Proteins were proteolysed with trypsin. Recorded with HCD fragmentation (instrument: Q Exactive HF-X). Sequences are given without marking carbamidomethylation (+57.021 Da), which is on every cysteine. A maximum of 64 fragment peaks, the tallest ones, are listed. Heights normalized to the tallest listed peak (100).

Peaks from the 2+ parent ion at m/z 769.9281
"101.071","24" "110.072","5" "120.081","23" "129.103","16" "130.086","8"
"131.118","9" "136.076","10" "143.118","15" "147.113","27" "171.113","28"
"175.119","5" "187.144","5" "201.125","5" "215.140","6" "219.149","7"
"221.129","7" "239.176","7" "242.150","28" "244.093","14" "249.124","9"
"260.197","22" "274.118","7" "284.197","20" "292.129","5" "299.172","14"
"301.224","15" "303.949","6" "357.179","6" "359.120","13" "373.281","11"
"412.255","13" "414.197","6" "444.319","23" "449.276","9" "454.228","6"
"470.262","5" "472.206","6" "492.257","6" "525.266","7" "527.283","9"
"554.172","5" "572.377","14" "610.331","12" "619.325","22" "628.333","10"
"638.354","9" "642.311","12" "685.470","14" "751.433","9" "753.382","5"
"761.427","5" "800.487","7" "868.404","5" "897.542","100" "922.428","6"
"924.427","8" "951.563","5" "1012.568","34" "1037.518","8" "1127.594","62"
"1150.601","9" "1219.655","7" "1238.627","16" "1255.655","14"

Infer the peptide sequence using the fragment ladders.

The neutral mass of the precursor (m/z 769.9281, 2+) is 1537.842 Da.

The y series goes from the C-terminus, and its starting value is water plus a proton (19.018):
y1 147.113: +128.095 = K
y2 260.197: +113.084 = L/I
y3 373.281: +113.084 = L/I
y4 444.319: +71.038 = A
y5 572.377: +128.058 = Q
y7 800.487: +228.110 = a gap that could be D + L/I, or E + V, or M + P
y8 897.542: +97.055 = P
y9 1012.568: +115.026 = D
y10 1127.594: +115.026 = D
y11 1255.655: +128.061 = Q
Beyond the last y ion, up to the whole peptide (MH+): 283.19 = a gap that this step does not resolve

b series from the N-terminal end, starting value H+ (1.007):
b2 171.113: +170.106 = a gap that could be A + V, or G + L/I
b3 284.197: +113.084 = L/I
b4 412.255: +128.058 = Q
b5 527.283: +115.028 = D
b6 642.311: +115.028 = D

That gives [170.106 Da]LQDDP[228.110 Da]QALLK; these steps do not settle the rest. I and L are not distinguished.

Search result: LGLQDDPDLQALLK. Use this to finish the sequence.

LG weighs 170.106, for the gap of 170.106.
DL weighs 228.111, for the gap of 228.110.
Total: 1537.835 Da calculated, 1537.842 Da from the precursor.

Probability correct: 0.99
Ions assigned: imm. Q = 101.071, y1-H2O = 129.103, y1-NH3 = 130.086, a2 = 143.118, y1 = 147.113, b2 = 171.113, LQ internal = 242.150, QD internal = 244.093, y2 = 260.197, b3 = 284.197, GLQ internal = 299.172, LQD internal = 357.179, QDD internal = 359.120, y3 = 373.281, b4 = 412.255, GLQD internal = 414.197, y4 = 444.319, y8^2+ = 449.276, PDLQ internal = 454.228, LQDD internal = 472.206, PDLQA internal = 525.266, b5 = 527.283, y5 = 572.377, y11-H2O^2+ = 619.325, y11^2+ = 628.333, PDLQAL internal = 638.354, b6 = 642.311, y7 = 800.487, y8 = 897.542, y9 = 1012.568, y10 = 1127.594, y11-NH3 = 1238.627, y11 = 1255.655